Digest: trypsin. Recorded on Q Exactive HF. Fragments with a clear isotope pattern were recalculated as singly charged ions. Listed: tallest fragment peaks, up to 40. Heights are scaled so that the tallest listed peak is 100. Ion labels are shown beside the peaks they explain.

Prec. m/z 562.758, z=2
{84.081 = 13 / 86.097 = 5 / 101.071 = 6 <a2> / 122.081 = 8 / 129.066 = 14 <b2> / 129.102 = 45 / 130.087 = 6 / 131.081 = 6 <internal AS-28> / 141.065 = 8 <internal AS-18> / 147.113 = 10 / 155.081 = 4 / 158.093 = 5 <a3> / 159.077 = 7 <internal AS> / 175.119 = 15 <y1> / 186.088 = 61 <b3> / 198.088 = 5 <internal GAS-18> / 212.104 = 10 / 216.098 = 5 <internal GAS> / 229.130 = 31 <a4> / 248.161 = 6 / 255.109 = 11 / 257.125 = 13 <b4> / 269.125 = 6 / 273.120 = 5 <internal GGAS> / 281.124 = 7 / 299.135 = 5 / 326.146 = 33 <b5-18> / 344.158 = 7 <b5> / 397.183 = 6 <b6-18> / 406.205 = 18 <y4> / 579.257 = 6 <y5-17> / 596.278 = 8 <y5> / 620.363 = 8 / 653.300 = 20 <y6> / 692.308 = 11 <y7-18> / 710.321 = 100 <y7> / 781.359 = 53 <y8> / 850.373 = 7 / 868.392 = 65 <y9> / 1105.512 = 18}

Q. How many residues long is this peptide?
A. Number of residues: 13.

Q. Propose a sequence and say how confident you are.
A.
1. AGGASAGGW[+3.9949]GSSR (90%)

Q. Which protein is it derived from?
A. ATP-dependent RNA helicase DED1 (DED1, P06634, Saccharomyces cerevisiae), residues 559 to 571.

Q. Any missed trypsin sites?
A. No missed sites.